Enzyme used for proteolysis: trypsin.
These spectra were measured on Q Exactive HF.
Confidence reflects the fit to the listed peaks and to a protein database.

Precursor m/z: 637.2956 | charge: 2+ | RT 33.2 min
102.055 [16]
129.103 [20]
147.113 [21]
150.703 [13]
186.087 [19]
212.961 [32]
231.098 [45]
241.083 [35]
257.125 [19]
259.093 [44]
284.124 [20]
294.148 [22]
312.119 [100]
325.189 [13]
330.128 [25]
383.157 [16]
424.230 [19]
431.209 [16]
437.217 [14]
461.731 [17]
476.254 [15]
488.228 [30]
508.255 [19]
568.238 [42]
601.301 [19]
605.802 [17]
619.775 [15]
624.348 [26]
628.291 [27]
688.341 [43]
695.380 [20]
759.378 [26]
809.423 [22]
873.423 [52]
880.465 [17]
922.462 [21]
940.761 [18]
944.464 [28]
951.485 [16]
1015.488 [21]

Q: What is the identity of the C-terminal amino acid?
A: Lysine, symbol K.

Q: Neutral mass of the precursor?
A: The expression (m/z − 1.00728) × 2 evaluates to 1272.577 Da.

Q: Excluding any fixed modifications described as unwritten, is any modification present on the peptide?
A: Yes, it carries oxidation on M11.

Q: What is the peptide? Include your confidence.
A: EEAANASLGHM(ox)K
Chance of being right: 0.99

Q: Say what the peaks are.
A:
y1+ 147.113
y2+ 294.148
y3+ 431.209
y4+ 488.228
y5+ 601.301
y6+ 688.341
y7+ 759.378
y8+ 873.423
y8++ 437.217
y9+ 944.464
y10+ 1015.488
y10++ 508.255
b2+ 259.093
b3+ 330.128
y1-H2O+ 129.103
y4-CH4SO+ 424.230
y6-CH4SO+ 624.348
y7-CH4SO+ 695.380
y8-CH4SO+ 809.423
y9-CH4SO+ 880.465
y10-CH4SO++ 476.254
b2-H2O+ 241.083
b3-H2O+ 312.119
b4-H2O+ 383.157
b6-H2O+ 568.238
a1+ 102.055
a2+ 231.098
precursor-H2O++ 628.291
int AN 186.087
int AAN 257.125

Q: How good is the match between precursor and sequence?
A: From the calculated m/z, 637.2957, an error of -0.2 ppm follows.